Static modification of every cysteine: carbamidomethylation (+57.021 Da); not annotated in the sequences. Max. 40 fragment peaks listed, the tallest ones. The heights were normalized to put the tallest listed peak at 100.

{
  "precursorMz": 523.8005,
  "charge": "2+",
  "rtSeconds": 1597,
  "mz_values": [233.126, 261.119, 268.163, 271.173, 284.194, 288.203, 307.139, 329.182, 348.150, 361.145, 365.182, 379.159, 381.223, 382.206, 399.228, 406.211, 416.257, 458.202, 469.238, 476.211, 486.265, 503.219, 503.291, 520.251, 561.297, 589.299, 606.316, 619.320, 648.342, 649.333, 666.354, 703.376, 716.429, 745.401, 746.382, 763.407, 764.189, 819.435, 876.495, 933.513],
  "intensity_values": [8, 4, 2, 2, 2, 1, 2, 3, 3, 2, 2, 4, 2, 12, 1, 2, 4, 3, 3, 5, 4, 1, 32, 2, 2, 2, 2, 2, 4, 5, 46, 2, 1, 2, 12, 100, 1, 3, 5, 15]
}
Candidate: LGLPYSQLR
Confidence: 0.99
Error: -5.3 ppm; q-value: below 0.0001; Taxon: Mus musculus; Residues whose order the peaks leave open: L8-R9
Annotated peaks: 268.163 [GLP internal], 271.173 [y2-17], 284.194 [b3], 288.203 [y2], 329.182 [SQL internal], 379.159 [YSQ internal], 382.206 [y6^2+], 399.228 [y3-17], 416.257 [y3], 476.211 [PYSQ internal], 486.265 [y4-17], 503.291 [y4], 589.299 [PYSQL internal], 648.342 [y5-18], 649.333 [y5-17], 666.354 [y5], 745.401 [y6-18], 746.382 [y6-17], 763.407 [y6], 876.495 [y7], 933.513 [y8]

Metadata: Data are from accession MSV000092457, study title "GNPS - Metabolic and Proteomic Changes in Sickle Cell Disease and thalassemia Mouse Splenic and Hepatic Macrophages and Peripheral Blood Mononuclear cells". organism=Mus musculus. Experimental condition: material: spleen macrophages; health: beta-thalassemia; genotype: Hbbth3/+ (heterozygous beta1/beta2 globin deletion). enzyme=trypsin. MS used: timsTOF Pro 2.